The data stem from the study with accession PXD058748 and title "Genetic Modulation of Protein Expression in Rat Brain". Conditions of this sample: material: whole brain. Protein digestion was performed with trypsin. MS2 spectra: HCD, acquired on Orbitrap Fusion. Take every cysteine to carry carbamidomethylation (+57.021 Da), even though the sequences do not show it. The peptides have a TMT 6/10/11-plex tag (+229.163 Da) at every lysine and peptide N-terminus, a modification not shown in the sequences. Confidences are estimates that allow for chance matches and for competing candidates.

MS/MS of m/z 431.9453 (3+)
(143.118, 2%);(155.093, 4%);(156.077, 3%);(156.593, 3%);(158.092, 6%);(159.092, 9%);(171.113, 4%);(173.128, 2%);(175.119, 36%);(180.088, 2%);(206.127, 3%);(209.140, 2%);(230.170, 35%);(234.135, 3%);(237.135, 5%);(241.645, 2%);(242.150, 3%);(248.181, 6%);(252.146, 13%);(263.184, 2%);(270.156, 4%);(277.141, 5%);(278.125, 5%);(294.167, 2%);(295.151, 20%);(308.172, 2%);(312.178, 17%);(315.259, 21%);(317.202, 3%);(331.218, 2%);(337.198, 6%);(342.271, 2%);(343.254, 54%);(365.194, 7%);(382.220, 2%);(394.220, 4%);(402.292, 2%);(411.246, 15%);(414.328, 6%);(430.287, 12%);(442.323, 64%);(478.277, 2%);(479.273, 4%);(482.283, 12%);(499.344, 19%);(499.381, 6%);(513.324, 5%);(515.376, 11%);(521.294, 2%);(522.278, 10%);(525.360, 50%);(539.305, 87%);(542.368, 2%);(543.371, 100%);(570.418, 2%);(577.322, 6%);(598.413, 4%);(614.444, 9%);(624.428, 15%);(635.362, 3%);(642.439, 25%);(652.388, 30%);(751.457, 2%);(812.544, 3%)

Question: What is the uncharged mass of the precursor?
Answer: It comes to 1292.814 Da, via (m/z − 1.00728) × 3.

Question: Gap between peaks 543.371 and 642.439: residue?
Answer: Taking the difference yields 99.068, in agreement with valine (V), residue mass 99.068.

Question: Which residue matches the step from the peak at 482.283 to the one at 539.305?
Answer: The match is glycine (G): gap 57.022, residue mass 57.021.

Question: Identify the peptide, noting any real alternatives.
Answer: IVTVLGAVHR [confident]

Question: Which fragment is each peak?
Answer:
b3+: 543.371
y5+: 539.305
b2+: 442.323
b1+: 343.254
b3-H2O+: 525.360
y1+: 175.119
whole tag: 230.170
y6+: 652.388
b4+: 642.439
a1+: 315.259
y2-NH3+: 295.151
y2+: 312.178
b4-H2O+: 624.428
y3+: 411.246
y4+: 482.283
a3+: 515.376
y5-NH3+: 522.278
a4+: 614.444
int GAVH: 365.194
a2+: 414.328
y1-NH3+: 158.092
int VH: 237.135
int LG: 171.113
y5++: 270.156
y3-NH3+: 394.220
y3++: 206.127
int LGA: 242.150
y6-NH3+: 635.362
b6+: 812.544
y2++: 156.593
y2-H2O+: 294.167
int LG-CO: 143.118
y7+: 751.457
y4++: 241.645
int VH-CO: 209.140
int AVH: 308.172

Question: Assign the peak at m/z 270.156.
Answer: m/z 270.156 represents y5++, namely the last 5 residues (GAVHR), charge 2+.

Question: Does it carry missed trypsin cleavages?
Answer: It has none.

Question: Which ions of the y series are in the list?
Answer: y1, y2, y3, y4, y5, y6 and y7.